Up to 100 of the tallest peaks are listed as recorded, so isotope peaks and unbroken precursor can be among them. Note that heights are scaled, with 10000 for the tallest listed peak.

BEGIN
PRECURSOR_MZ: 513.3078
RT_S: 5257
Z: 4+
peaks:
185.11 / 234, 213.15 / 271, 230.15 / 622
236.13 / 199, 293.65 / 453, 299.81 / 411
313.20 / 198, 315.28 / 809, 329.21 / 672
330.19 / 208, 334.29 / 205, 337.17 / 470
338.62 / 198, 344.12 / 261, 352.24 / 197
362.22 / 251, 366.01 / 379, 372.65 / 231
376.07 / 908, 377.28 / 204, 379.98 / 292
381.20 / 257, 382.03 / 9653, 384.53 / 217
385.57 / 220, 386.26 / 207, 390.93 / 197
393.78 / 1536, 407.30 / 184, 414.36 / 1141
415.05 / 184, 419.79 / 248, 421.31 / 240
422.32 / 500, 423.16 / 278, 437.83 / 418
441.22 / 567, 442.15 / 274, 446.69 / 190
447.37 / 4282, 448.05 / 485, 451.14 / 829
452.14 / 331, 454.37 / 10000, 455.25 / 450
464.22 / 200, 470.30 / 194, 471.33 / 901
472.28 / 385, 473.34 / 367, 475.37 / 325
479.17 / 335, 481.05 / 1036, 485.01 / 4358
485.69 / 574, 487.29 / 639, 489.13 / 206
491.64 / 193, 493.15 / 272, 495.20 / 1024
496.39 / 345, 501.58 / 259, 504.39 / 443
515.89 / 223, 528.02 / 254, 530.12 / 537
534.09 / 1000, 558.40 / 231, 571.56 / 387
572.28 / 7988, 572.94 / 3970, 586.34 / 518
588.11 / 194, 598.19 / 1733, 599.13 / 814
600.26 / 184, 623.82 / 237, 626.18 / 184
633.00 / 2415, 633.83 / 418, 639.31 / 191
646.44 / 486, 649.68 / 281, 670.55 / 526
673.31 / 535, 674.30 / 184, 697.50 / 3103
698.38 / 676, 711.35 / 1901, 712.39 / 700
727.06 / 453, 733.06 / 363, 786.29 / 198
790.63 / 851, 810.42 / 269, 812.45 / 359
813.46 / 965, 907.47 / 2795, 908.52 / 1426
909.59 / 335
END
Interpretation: LK[TMT6plex]DAEK[TMT6plex]PVLFFER
Estimated confidence: 99%
Modified residues: a TMT 6/10/11-plex tag on K2 and a TMT 6/10/11-plex tag on K6
Chemical formula: C91[13C]8H158N20[15N]2O24
Monoisotopic mass: 2049.2028 Da
Error: -0.4 ppm
Share of listed intensity explained: 65%
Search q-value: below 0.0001
Measured neutral mass: 2049.202 Da
Fragment ions:
b6 3+: 382.03
b5 2+: 393.78
b7 3+: 414.36
b8 3+: 447.37
y3: 451.14
y3 13C: 452.14
y7 2+: 454.37
b2: 471.33
b2 13C: 472.28
b9 3+: 485.01
b10 3+: 534.09
a3: 558.40
b6 2+: 572.28
b3: 586.34
y4: 598.19
y4 13C: 599.13
y8 2+: 633.00
y9 2+: 697.50
y5: 711.35
y5 13C: 712.39
y11 2+: 790.63
y6: 810.42
y7: 907.47
y7 13C: 908.52

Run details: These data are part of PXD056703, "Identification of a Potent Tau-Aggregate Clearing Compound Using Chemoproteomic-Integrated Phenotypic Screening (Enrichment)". The origin of the sample is Homo sapiens. Sample conditions: strain: SH-SY5Y; material: cell lysate; extract: streptavidin enrichment of probe-labelled proteins. The digest was prepared with trypsin. The peptide ions were fragmented by CID; the mass spectrometer was Orbitrap Fusion Lumos. Fragment m/z values are accurate only to about 0.5.